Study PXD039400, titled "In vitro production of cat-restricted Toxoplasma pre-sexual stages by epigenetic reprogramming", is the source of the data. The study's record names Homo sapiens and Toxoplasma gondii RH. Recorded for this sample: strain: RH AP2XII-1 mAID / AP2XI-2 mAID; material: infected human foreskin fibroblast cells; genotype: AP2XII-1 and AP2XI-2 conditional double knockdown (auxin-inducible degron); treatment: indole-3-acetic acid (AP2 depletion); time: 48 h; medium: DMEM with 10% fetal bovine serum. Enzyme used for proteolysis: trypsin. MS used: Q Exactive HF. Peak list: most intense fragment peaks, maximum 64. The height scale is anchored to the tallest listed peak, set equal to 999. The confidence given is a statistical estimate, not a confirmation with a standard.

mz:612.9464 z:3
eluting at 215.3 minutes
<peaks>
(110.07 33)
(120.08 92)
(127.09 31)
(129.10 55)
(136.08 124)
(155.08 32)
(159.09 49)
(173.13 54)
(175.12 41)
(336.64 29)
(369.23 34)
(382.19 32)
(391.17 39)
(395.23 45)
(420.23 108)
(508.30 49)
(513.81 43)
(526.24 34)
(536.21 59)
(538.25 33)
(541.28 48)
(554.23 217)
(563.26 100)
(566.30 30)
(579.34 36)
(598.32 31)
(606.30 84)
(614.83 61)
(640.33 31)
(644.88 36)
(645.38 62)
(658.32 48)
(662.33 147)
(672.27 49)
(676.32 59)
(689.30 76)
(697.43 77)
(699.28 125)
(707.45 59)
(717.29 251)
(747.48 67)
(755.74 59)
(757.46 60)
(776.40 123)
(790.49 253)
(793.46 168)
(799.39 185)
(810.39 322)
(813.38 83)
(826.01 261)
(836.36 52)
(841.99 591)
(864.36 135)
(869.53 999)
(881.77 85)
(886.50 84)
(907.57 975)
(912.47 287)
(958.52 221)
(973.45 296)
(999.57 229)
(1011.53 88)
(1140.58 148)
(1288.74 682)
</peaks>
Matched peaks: {"y3": 420.23, "y4": 606.30, "y6": 810.39, "y7": 973.45, "b6": 554.23, "b7": 717.29, "b8": 864.36, "y1-H2O": 129.10, "b6-H2O": 536.21, "b7-H2O": 699.28, "a6": 526.24, "int(GFW)": 391.17, "imm(H)": 110.07, "imm(F)": 120.08, "imm(Y)": 136.08, "imm(W)": 159.09}
Peptide: SGHSNAYFYGFWWSK
Match confidence: highly likely
Lower-ranked matches: none in contention
Modified residues: none; Calculated monoisotopic mass: 1835.8056 Da; Mass error: +6.4 ppm; Bonds covered: 6 of 14; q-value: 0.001; Neutral mass: 1835.817 Da